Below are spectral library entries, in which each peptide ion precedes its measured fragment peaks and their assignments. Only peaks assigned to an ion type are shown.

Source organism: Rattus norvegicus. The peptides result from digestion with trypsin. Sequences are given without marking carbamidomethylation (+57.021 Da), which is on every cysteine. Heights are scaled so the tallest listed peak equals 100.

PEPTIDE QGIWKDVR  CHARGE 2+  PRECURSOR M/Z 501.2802
101.07	92	a1
158.09	37	a2
175.12	19	y1
186.09	100	b2
271.18	12	a3
299.17	14	b3
685.38	8	y5-H2O
686.36	18	y5-NH3
703.39	22	y5
816.47	17	y6
873.50	18	y7
Conf.: 95%

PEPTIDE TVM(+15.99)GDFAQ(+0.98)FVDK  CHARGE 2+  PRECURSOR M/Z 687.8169
120.08	34	immonium F
129.10	32	y1-H2O
130.09	12	y1-NH3
147.11	19	y1
173.13	100	a2
183.11	4	b2-H2O
201.09	5	int AQ(+0.98)
201.12	20	b2
205.06	9	int M(+15.99)G
219.11	4	int FA
262.14	21	y2
277.12	4	int Q(+0.98)F
320.09	7	int M(+15.99)GD
320.12	4	int GDF
348.16	9	b3
361.21	8	y3
508.28	14	y4
520.20	5	b5
637.32	4	y5
708.36	7	y6
855.42	8	y7
1027.47	7	y9
1110.51	7	y10-CH4SO
Conf.: 99%

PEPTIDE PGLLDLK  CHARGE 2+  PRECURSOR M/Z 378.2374
127.09	28	a2
129.10	91	y1-H2O
130.09	58	y1-NH3
147.11	100	y1
155.08	85	b2
260.20	80	y2
268.17	38	b3
375.22	23	y3
496.28	14	b5
658.41	38	y6
Conf.: 99%

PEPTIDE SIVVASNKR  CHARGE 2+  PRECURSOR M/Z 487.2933
171.15	19	int VV-CO
173.13	100	a2
175.12	24	y1
183.11	6	b2-H2O
199.14	7	int VV
201.12	56	b2
286.19	3	y2-NH3
288.17	3	y5++
300.19	11	b3
337.70	5	y6++
470.30	5	b5
504.29	13	y4
575.33	51	y5
674.39	41	y6
773.46	34	y7
Conf.: 99%